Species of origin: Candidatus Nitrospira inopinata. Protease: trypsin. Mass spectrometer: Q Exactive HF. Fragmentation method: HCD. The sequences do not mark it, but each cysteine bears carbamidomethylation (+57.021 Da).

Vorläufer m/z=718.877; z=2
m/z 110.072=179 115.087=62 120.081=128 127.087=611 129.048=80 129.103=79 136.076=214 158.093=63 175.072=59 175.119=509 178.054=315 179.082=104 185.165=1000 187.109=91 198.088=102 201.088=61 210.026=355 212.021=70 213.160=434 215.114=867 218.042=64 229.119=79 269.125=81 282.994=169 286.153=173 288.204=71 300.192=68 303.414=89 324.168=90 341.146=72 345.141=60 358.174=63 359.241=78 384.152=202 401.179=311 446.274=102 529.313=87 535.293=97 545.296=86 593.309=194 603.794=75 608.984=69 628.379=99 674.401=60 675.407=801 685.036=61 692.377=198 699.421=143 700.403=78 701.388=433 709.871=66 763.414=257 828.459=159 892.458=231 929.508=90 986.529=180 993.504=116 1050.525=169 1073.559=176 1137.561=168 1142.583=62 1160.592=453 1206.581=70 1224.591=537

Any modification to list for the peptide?
Yes, it has oxidation on M10.

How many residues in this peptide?
14 residues in total.

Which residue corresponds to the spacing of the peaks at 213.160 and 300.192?
The peaks are 87.032 apart, matching serine (S) with residue mass 87.032.

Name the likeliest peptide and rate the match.
LVSSGTEAVM(ox)SAIR (prob. 0.99)

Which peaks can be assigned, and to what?
185.165 = a2; 1224.591 = y12; 175.119 = y1; 1160.592 = y12-64; 213.160 = b2; 763.414 = y7; 892.458 = y8; 692.377 = y6; 593.309 = y5; 986.529 = y10-64; 1073.559 = y11-64; 1050.525 = y10; 1137.561 = y11; 828.459 = y8-64; 699.421 = y7-64; 993.504 = y9; 446.274 = y4; 628.379 = y6-64; 929.508 = y9-64; 529.313 = y5-64; 545.296 = b6; 359.241 = y3; 603.794 = y12-18^2+; 288.204 = y2; 1206.581 = y12-18; 300.192 = b3; 709.871 = parent-18^2+; 158.093 = y1-17

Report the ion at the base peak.
The identity of the m/z 185.165 peak is a2: the first 2 residues (LV), charge 1+, minus CO.

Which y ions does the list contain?
y1, y2, y3, y4, y5, y6, y7, y8, y9, y10, y11 and y12.

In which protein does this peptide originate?
Glutamate-1-semialdehyde 2,1-aminomutase (hemL, A0A0S4KPV0), residues 140 to 153.

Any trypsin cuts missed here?
No missed cleavages.